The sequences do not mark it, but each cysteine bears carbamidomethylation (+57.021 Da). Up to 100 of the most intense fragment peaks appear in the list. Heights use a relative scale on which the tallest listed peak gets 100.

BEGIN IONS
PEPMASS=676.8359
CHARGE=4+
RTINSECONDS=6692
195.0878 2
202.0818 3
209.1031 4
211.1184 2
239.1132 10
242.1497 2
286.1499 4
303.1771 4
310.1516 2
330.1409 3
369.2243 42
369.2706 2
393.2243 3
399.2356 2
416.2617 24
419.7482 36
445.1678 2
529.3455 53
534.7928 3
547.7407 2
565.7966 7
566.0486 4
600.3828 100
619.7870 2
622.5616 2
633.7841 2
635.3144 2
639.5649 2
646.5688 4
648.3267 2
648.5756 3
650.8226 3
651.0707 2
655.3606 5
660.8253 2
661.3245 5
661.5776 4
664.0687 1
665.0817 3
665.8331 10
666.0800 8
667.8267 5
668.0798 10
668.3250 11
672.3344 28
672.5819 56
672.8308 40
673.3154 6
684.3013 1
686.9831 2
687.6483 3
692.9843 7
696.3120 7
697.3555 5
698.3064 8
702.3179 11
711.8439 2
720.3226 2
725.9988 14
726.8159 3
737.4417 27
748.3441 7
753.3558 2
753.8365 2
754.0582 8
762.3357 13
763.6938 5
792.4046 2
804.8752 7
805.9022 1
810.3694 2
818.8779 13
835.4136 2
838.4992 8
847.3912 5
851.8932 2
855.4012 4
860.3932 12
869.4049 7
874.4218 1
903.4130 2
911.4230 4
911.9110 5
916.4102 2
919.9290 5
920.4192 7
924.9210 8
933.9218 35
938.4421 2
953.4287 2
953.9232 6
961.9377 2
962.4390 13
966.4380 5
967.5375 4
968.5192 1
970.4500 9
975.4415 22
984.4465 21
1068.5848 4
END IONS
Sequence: unidentified
Neutral mass: 2703.314 Da

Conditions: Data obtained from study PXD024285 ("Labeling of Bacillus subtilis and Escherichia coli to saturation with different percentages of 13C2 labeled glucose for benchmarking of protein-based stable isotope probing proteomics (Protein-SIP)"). The study's record names Escherichia coli and Bacillus subtilis subsp. subtilis 6051-HGW. Experimental condition: strain: ATCC 6051; material: cells; medium: Bacillus minimal medium with glucose; treatment: glucose-2-13C labeling; dose: 0% 13C2 glucose (natural abundance). The digesting enzyme was trypsin. The instrument was Q Exactive Plus, and the fragmentation method was HCD.